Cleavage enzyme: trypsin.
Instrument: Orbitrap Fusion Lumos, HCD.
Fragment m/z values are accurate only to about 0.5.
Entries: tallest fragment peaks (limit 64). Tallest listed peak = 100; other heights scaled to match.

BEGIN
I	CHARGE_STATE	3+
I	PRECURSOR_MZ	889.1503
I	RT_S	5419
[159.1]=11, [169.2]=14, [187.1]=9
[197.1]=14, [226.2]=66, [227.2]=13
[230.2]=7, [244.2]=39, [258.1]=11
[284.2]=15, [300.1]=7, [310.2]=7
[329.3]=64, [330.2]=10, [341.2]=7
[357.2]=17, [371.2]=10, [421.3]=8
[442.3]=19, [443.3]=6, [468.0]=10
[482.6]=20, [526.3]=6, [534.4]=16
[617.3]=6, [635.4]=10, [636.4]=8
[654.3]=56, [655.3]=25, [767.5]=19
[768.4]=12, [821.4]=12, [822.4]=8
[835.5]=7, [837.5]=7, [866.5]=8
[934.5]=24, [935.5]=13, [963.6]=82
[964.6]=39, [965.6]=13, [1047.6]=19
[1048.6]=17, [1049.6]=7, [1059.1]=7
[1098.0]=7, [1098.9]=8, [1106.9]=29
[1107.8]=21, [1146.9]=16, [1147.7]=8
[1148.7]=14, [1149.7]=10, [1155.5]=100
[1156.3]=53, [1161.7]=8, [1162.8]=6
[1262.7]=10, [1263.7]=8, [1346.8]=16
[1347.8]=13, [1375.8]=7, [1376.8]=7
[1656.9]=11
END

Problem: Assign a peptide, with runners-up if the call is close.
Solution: VSGLPPPELTWLLNGQPVLPDASHK (99%)

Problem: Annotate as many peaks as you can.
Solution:
- immonium W, 159.1
- b2-H2O, 169.2
- b2, 187.1
- b3-H2O, 226.2
- b3, 244.2
- y2, 284.2
- a4, 329.3
- b4, 357.2
- y3, 371.2
- y4, 442.3
- y4 isotope, 443.3
- y9^2, 482.6
- y6, 654.3
- y6 isotope, 655.3
- y7, 767.5
- y7 isotope, 768.4
- y8, 866.5
- y9, 963.6
- y9 isotope, 964.6
- y20^2, 1106.9
- y11, 1148.7
- y21^2, 1155.5
- y12, 1262.7
- y12 isotope, 1263.7
- y13, 1375.8
- y13 isotope, 1376.8
- y15-H2O, 1656.9

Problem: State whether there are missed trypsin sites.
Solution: No.

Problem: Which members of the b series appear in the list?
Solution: b2, b3 and b4.

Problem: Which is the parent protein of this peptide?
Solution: Myopalladin (MYPN, Q86TC9), residues 1096 to 1120.